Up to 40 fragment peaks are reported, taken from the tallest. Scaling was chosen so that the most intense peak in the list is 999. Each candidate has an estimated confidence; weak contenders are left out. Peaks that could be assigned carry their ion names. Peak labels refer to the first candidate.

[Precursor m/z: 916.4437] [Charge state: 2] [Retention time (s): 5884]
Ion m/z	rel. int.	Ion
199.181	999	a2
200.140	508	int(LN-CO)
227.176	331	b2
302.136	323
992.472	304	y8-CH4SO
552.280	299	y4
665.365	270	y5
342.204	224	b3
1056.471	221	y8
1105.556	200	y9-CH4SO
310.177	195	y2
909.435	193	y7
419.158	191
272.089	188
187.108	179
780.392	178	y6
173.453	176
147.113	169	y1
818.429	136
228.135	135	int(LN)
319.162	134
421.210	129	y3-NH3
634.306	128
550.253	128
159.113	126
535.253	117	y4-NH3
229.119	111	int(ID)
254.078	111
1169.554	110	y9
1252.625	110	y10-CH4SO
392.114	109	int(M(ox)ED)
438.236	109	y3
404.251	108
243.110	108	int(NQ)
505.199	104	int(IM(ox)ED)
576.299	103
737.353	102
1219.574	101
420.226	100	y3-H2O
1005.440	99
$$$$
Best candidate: LIDSSFIM(ox)EDLNQYK - 99%
Modified residues: oxidation on M8
Molecular formula: C81H126N18O28S
Intensity explained: 70%
Bond coverage: 11 of 14
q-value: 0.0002
Species: Fusobacterium nucleatum

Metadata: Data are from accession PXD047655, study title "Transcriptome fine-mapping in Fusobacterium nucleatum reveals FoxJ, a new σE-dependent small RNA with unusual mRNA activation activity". Organism of origin: Fusobacterium nucleatum subsp. nucleatum ATCC 23726. Sample conditions: strain: ATCC 23726; material: cells; genome: NZ_CP028109.1. Peptides were produced with trypsin as the protease. Spectra were recorded on Orbitrap Fusion using HCD fragmentation.